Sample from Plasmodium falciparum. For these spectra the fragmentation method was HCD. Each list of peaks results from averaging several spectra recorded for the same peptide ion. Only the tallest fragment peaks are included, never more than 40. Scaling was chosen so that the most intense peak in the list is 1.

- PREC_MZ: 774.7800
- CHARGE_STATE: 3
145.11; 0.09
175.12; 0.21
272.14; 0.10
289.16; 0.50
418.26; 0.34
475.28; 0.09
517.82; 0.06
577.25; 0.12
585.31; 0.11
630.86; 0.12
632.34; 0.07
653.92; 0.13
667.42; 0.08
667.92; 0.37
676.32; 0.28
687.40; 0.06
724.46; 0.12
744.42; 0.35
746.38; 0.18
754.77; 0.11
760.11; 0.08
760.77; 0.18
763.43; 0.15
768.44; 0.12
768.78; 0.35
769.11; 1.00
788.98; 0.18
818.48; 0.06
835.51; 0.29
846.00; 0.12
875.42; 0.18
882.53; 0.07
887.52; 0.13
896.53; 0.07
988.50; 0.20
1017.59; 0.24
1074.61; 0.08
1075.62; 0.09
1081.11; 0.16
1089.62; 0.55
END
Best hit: (+144.10)-K(+144.10)RFDNIK(+144.10)LENTIENR [99%]
PTMs: an iTRAQ 4-plex tag on the N-terminus, an iTRAQ 4-plex tag on K1 and an iTRAQ 4-plex tag on K7 | Formula: C93[13C]9H172N29[15N]3O29 | Monoisotopic mass: 2321.3181 Da | Share of listed intensity explained: 71% | Protein match: Fructose-bisphosphate aldolase (FBPA, Q7KQL9) | Residues: 48-62 | Residues whose order the peaks leave open: K1-D4, I12-E13
Peaks accounted for:
m/z 175.12: y1
m/z 289.16: y2
m/z 632.34: y5
m/z 746.38: y6
m/z 875.42: y7
m/z 988.50: y8
m/z 630.86: y9^2+
m/z 687.40: y10^2+
m/z 744.42: y11^2+
m/z 835.51: b4
m/z 418.26: b4^2+
m/z 475.28: b5^2+
m/z 667.92: b7^2+
m/z 724.46: b8^2+
m/z 788.98: b9^2+
m/z 846.00: b10^2+
m/z 896.53: b11^2+
m/z 1017.59: b13^2+
m/z 1074.61: b14^2+
m/z 272.14: y2-NH3
m/z 818.48: b4-NH3
m/z 887.52: b11-H2O^2+
m/z 768.78: precursor-H2O^3+
m/z 769.11: precursor-NH3^3+
m/z 145.11: cleaved tag